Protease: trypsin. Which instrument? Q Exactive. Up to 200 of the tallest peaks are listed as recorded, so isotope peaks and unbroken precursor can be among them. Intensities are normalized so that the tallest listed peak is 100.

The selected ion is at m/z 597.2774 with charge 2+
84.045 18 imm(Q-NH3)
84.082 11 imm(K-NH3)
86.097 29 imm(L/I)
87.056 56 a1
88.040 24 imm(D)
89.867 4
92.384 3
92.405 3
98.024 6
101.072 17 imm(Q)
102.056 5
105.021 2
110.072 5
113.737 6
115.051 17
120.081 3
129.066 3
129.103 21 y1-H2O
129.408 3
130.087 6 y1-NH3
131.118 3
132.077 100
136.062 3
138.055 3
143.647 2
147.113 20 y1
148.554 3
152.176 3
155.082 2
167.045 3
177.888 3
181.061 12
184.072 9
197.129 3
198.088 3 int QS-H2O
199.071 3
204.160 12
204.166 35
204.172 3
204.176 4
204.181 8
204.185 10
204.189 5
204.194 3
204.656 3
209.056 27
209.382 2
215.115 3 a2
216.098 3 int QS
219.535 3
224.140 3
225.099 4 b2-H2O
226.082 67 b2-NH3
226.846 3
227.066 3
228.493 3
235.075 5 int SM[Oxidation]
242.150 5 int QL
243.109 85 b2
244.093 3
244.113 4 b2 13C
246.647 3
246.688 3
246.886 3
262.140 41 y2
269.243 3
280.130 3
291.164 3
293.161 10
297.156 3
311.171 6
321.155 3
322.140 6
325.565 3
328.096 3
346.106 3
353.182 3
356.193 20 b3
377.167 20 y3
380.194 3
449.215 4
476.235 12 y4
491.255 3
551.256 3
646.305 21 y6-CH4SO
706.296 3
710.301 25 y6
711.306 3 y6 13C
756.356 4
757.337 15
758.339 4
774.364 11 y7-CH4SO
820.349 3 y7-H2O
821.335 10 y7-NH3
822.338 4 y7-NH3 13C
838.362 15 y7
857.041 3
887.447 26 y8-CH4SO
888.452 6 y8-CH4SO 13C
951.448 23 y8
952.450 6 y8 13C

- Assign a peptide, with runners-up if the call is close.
  NQLQSM[Oxidation]VDDK (prob. 99%)

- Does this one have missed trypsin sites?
  The peptide contains none.

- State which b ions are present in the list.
  b2 and b3.